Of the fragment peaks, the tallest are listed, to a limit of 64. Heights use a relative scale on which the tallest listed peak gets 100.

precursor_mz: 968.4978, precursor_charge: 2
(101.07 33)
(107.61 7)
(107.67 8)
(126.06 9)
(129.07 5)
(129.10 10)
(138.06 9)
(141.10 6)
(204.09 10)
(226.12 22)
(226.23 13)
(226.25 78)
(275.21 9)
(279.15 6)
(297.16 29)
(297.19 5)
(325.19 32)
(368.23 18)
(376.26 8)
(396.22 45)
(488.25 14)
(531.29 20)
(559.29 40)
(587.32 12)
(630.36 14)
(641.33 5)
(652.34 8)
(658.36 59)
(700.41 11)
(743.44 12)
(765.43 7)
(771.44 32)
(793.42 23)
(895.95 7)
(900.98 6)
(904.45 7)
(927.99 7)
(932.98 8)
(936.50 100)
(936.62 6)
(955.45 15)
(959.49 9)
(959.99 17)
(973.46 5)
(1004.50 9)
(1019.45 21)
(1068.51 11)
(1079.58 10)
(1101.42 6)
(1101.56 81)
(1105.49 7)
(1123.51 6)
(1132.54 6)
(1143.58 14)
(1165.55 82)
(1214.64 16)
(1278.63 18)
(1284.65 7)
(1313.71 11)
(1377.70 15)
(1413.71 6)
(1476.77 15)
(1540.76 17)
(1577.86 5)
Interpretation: APQVYVLPPPAEEM(ox)TKK with a sodium ion in place of a proton (+21.982 Da) (unlocalised)
Match confidence: 70%
Close rivals: APQVYVLPP(ox)PAEEMTKK plus a sodium ion in place of a proton (+21.982 Da), site not determined, 15%
Peak labels for the first candidate:
(101.07 33) Q immonium
(107.61 7) ?
(107.67 8) ?
(126.06 9) ?
(129.07 5) ?
(129.10 10) y1-H2O
(138.06 9) ?
(141.10 6) a2
(204.09 10) ?
(226.12 22) ?
(226.23 13) ?
(226.25 78) ?
(275.21 9) y2
(279.15 6) b3-H2O
(297.16 29) b3
(297.19 5) ?
(325.19 32) internal PQV
(368.23 18) a4
(376.26 8) y3
(396.22 45) b4
(488.25 14) internal PQVY
(531.29 20) a5
(559.29 40) b5
(587.32 12) internal PQVYV
(630.36 14) a6
(641.33 5) b6-NH3
(652.34 8) y5
(658.36 59) b6
(700.41 11) internal PQVYVL
(743.44 12) a7
(765.43 7) ?
(771.44 32) b7
(793.42 23) ?
(895.95 7) ?
(900.98 6) y16-CH4SO(2+)
(904.45 7) ?
(927.99 7) ?
(932.98 8) y16(2+)
(936.50 100) p-CH4SO(2+)
(936.62 6) ?
(955.45 15) ?
(959.49 9) p-H2O(2+)
(959.99 17) p-NH3(2+)
(973.46 5) ?
(1004.50 9) y9-CH4SO
(1019.45 21) ?
(1068.51 11) y9
(1079.58 10) ?
(1101.42 6) ?
(1101.56 81) y10-CH4SO
(1105.49 7) ?
(1123.51 6) ?
(1132.54 6) ?
(1143.58 14) ?
(1165.55 82) y10
(1214.64 16) y11-CH4SO
(1278.63 18) y11
(1284.65 7) b12
(1313.71 11) y12-CH4SO
(1377.70 15) y12
(1413.71 6) b13
(1476.77 15) y13-CH4SO
(1540.76 17) y13
(1577.86 5) ?

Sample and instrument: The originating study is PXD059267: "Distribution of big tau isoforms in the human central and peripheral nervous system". Sampled organism(s): Homo sapiens. The study maps the distribution of big tau, a longer tau isoform containing exon 4a-long of MAPT, across human central and peripheral nervous tissues by mass spectrometry. These runs analyse tryptic digests of human spinal cord, sciatic nerve and brain tissue to confirm the big tau sequence. Tissue homogenates; tau immunoprecipitated with antibody cocktail, reduced/alkylated, on-bead trypsin digestion, HLB desalting; nanoLC C18 (HSS T3) 55 min gradient on Orbitrap Exploris 480, positive mode DDA with HCD. Experimental condition: material: spinal cord. Protein digestion was performed with trypsin. Instrument = Orbitrap Exploris 480; fragmentation = HCD.